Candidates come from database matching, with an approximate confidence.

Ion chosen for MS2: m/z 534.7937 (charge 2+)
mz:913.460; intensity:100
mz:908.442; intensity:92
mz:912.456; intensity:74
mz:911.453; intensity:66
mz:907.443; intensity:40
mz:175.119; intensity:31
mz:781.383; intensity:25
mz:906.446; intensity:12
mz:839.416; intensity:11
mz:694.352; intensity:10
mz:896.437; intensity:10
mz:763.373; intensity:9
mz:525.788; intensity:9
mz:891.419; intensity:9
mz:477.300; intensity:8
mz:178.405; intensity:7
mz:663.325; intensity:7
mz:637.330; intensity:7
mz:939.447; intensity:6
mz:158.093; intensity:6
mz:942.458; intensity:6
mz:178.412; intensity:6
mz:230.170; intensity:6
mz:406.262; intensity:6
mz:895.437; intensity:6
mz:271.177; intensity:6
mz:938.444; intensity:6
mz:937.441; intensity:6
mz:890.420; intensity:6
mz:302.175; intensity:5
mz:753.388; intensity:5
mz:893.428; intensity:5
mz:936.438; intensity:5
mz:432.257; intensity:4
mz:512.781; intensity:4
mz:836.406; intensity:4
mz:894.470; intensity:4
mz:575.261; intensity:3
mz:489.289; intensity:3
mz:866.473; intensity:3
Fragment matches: 175.12 (y1+); 432.26 (y4+); 663.33 (y6+); 406.26 (b1+); 477.30 (b2+); 637.33 (b3+); 694.35 (b4+); 781.38 (b5+); 894.47 (b6+); 158.09 (y1-NH3+); 271.18 (y2-NH3+); 575.26 (y5-NH3+); 763.37 (b5-H2O+); 753.39 (a5+); 866.47 (a6+); 525.79 (precursor-H2O++)
Peptide matches: {"[+304.2071]-TAC[+57.0215]GSLR": "confident, 99%"}
PTMs: a TMTpro tag on the N-terminus and carbamidomethylation on C3 | Chemical formula: C37[13C]7H78N12[15N]2O14S | Calculated monoisotopic mass: 1067.5718 Da | Precursor error: +1.0 ppm | Explained intensity: 22% | Backbone bonds with an ion: 6 of 6 | Organism: Homo sapiens | Residues the ladder does not order: none

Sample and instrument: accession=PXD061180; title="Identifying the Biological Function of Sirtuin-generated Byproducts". Species: Homo sapiens. Conditions of this sample: strain: HCT116; material: cell lysate; extract: soluble fraction after 48-58 °C heat gradient; multiplexed treatments: water control, O-acetyl-ADP-ribose, ADP-ribose, nicotinamide, NAD, AMP (1 mM each). Protease: trypsin. Fragmentation: HCD; instrument: Orbitrap Fusion Lumos.